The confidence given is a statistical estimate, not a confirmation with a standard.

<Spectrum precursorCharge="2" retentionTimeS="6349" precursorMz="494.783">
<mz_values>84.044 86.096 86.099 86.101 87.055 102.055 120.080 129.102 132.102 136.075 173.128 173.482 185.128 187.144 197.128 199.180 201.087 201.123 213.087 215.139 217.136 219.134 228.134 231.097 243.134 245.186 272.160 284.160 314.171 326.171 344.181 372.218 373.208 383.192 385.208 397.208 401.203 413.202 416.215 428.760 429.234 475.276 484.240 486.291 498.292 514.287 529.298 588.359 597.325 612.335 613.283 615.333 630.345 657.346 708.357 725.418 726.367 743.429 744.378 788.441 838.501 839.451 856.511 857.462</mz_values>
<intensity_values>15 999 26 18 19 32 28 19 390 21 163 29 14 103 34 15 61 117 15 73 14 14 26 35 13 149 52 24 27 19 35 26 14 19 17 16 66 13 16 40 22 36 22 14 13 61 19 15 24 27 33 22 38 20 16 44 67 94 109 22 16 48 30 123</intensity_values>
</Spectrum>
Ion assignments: y_1 at 132.102, y_2 at 245.186, y_4 at 475.276, y_5 at 588.359, y_7 at 788.441, b_2 at 201.123, b_3 at 272.160, b_4 at 401.203, b_5 at 514.287, b_6 at 615.333, b_7 at 744.378, b_8 at 857.462, b_4-H2O at 383.192, b_6-H2O at 597.325, b_7-H2O at 726.367, b_8-H2O at 839.451, a_2 at 173.128, a_4 at 373.208, a_5 at 486.291, int LA at 185.128, int IT-CO at 187.144, int IT-H2O at 197.128, int AE at 201.087, int TE-H2O at 213.087, int IT at 215.139, int TE at 231.097, int EI at 243.134, int LAE at 314.171, int EIT-H2O at 326.171, int EIT at 344.181, immonium E-H2O at 84.044, immonium L/I at 86.096, immonium E at 102.055
Match: SLAEITELI (0.99)
Calculated mass: 987.5488 Da; Matched intensity: 79%; Protein match: All trans-polyprenyl-diphosphate synthase PDSS2 (PDSS2, Q86YH6); Species: Homo sapiens; Measured neutral mass: 987.551 Da; Residues whose order the peaks leave open: S1-L2

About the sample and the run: Origin (species): Homo sapiens. The sample: run type: fraction series; strain: SK-N-MC expressing HLA-A*02:01; material: cells; health: Ewing sarcoma; treatment: interferon gamma; dose: 100 IU/mL; time: 24 h; extract: HLA class I peptides (bb7.2 immunoprecipitation); fraction: 8. Enzyme: none (no digestion step). Fragment spectra were generated by HCD and measured on Orbitrap Fusion.